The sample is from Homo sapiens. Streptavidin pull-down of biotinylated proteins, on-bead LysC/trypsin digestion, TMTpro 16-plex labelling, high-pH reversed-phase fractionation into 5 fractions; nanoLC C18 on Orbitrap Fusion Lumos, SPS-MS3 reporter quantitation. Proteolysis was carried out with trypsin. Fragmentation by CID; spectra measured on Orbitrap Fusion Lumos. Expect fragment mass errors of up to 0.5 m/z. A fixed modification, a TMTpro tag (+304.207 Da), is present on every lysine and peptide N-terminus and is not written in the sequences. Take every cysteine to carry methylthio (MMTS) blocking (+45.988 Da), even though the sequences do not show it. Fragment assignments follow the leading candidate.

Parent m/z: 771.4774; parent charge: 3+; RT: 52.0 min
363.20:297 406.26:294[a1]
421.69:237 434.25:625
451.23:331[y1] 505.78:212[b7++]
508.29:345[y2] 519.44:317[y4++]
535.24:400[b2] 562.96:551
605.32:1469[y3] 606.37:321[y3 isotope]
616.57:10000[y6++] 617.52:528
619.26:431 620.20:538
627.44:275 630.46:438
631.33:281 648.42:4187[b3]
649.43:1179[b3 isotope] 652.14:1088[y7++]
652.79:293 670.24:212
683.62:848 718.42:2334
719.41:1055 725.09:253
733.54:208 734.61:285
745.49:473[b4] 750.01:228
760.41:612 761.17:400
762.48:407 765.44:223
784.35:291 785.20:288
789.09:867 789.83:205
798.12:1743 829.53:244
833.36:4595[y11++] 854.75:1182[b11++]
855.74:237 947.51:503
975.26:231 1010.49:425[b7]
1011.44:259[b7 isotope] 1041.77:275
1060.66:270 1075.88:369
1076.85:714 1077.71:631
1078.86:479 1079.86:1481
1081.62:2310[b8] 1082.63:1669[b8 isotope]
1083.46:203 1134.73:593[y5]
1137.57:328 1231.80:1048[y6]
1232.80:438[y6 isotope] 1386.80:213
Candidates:
1. ETLPPPAAPPKPGK	99%
Error: +0.8 ppm
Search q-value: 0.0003
From protein: Ras-associated and pleckstrin homology domains-containing protein 1 (RAPH1, Q70E73)
Location: 1016-1029
Organism: Homo sapiens
Measured neutral mass: 2311.410 Da